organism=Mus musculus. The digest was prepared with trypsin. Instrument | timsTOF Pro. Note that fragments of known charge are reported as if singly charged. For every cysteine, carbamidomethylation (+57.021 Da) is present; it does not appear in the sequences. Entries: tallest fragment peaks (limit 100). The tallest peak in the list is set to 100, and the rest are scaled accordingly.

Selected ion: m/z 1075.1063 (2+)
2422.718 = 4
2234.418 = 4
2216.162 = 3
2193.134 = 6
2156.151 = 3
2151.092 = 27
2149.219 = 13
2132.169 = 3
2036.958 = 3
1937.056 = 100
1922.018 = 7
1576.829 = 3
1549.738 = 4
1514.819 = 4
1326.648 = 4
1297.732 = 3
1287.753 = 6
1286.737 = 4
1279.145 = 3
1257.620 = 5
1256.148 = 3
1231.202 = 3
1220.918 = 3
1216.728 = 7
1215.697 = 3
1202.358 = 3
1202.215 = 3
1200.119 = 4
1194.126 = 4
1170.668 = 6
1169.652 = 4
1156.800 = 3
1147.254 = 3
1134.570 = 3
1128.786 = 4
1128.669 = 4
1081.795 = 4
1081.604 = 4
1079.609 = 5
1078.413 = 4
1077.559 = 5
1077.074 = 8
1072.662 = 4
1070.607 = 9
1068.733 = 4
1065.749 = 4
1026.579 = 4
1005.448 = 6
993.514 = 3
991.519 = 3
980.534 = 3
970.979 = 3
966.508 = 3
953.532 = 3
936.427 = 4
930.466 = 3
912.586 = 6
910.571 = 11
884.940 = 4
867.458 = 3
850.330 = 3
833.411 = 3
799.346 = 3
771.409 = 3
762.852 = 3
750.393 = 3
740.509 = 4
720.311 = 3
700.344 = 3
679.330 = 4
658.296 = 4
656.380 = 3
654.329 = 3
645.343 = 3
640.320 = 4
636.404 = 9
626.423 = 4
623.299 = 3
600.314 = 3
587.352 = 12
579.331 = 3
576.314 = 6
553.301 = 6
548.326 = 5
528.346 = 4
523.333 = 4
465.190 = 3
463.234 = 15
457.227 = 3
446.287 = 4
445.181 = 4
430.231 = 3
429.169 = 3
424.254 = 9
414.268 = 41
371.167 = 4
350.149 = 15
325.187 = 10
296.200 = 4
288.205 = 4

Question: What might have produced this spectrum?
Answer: VIPNLVESQVCPLIGEILR
P(correct): 0.99

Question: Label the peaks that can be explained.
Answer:
m/z 288.205: y2
m/z 325.187: internal IPN
m/z 424.254: b4
m/z 553.301: internal PNLVE
m/z 587.352: y5
m/z 636.404: b6
m/z 910.571: y8
m/z 980.534: b9
m/z 1070.607: y9
m/z 1079.609: b10
m/z 1169.652: y10
m/z 1297.732: y11
m/z 1937.056: y17

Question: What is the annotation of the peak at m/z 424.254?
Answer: For m/z 424.254, the assignment is b4: the first 4 residues (VIPN), charge 1+.

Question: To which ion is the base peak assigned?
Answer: At m/z 1937.056: y17, corresponding to the last 17 residues (PNLVESQVCPLIGEILR), charge 1+.